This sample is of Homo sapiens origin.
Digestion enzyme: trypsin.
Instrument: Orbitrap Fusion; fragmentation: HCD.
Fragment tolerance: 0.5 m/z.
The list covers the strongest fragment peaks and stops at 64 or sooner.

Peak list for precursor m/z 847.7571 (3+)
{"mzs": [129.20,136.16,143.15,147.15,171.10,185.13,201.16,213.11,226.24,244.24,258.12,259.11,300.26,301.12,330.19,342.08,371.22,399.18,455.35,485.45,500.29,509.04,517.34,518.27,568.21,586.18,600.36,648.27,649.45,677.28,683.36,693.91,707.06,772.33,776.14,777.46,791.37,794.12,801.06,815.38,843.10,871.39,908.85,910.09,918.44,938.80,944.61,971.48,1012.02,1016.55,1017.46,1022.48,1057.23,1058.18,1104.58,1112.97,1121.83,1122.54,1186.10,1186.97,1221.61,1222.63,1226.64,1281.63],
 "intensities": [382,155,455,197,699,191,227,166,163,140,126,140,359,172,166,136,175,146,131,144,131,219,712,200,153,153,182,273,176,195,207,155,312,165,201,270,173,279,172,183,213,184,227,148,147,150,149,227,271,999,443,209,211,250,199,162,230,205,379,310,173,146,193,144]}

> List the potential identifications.
#1 VAEEAEEIHFKELPSAIMPGSEK, confident, 99%

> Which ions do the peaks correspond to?
129.20: y1-H2O, 143.15: a2, 147.15: y1, 171.10: b2, 259.11: y2-NH3 or y5^2, 300.26: b3, 500.29: b5, 517.34: y5, 518.27: y5 13C, 648.27: y6, 693.91: y13^2, 707.06: b12^2, 791.37: y21^3, 871.39: b8, 1016.55: y10, 1017.46: y10 13C, 1057.23: y19^2, 1121.83: y20^2, 1186.10: y21^2, 1221.61: y22^2